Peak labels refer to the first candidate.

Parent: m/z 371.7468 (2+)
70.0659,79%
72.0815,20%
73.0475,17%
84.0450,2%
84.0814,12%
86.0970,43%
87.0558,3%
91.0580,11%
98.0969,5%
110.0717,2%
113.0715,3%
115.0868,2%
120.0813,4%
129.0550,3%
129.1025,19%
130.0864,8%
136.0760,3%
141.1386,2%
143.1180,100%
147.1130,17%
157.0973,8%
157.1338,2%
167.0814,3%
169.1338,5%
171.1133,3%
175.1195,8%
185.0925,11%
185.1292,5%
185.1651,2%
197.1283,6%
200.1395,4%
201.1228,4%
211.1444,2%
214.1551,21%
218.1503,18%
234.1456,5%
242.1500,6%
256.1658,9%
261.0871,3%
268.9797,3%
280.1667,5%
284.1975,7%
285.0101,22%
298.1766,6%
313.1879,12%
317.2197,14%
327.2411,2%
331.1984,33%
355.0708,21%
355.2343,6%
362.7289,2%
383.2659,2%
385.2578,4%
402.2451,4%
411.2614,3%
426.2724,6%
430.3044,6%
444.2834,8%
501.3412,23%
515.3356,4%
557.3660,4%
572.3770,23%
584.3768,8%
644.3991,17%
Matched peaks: y1 +K 147.1130 | y2 +A 218.1503 | y3 +V 317.2197 | y4 +I 430.3044 | y5 +A 501.3412 | y6 +A 572.3770 | b1 +(+57.02)-L 171.1133 | b2 +A 242.1500 | b3 +A 313.1879 | b4 +I 426.2724 | y1-H2O 129.1025 | y1-NH3 130.0864 | y2-H2O 200.1395 | y2-NH3 201.1228 | a1 143.1180 | a2 214.1551 | int(AI-CO) 157.1338 | int(AI) 185.1292 | int(AAI) 256.1658 | int(AIV) 284.1975 | int(AAIV) 355.2343 | V immonium 72.0815 | K-NH3 immonium 84.0814 | L/I immonium 86.0970
Likeliest peptide: (+57.02)-LAAIVAK
Reliability: fairly confident, 90%
Modified residues: carbamidomethylation on the N-terminus; Matched intensity: 53%; Backbone bonds with an ion: 6 of 6; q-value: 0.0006; Source protein: Large ribosomal subunit protein uL13 (RPL13A, P40429); Protein positions: 19-25; Taxon: Homo sapiens; Observed mass: 741.479 Da; Order not fixed by the main ion series: none

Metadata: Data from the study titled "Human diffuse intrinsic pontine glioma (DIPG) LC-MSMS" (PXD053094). The sample derives from Homo sapiens. The sample: material: anti-Flag immunoprecipitate from whole-cell lysate; extract: Flag affinity pull-down, SDS-PAGE gel bands. Proteins were subjected to digestion with trypsin. Tandem mass spectra were obtained on Q Exactive HF by means of HCD fragmentation.